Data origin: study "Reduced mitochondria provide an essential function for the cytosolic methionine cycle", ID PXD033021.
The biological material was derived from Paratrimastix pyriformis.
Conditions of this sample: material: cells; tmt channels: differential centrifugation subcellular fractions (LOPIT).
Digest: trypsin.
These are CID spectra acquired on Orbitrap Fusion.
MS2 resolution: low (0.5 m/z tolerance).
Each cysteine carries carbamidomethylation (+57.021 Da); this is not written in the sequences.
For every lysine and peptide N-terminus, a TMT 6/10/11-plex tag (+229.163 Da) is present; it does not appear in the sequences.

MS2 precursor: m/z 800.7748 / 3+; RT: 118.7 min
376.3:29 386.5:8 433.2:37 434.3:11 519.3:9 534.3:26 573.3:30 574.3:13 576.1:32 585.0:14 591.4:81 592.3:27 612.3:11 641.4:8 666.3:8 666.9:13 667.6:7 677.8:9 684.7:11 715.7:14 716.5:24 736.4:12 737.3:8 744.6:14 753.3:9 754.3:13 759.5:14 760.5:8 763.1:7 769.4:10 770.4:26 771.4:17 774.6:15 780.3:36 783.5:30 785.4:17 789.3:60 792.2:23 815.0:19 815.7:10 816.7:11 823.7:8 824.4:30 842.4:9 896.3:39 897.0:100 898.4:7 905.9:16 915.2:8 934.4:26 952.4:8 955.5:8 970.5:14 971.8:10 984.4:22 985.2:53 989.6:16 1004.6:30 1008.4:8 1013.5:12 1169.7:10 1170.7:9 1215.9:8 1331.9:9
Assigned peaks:
376.3	y1 +K
433.2	y2 +G
534.3	y3 +T
591.4	y4 +G
754.3	y5 +Y
970.5	y7 +DT
641.4	b5
770.4	b6 +E
585.0	b10++
1331.9	b11 +Y
666.9	b11++
824.4	b14++ +VDT
1013.5	b18++
736.4	y5-H2O
952.4	y7-H2O
519.3	b9-H2O++
576.1	b10-H2O++
815.0	b14-H2O++
434.3	y2 isotope
592.3	y4 isotope
Hits:
#1 AIGVAEPTSIYVDTYGTGK (prob. 99%)
Elemental formula: C103[13C]8H176N22[15N]2O34
Backbone bonds with an ion: 10 of 18
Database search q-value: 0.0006
Protein match: S-adenosylmethionine synthase (PAPYR_3833, A0ABQ8UNS9)
Measured neutral mass: 2399.303 Da
Residues whose order the peaks leave open: A1-A5, P7-I10, D13-T14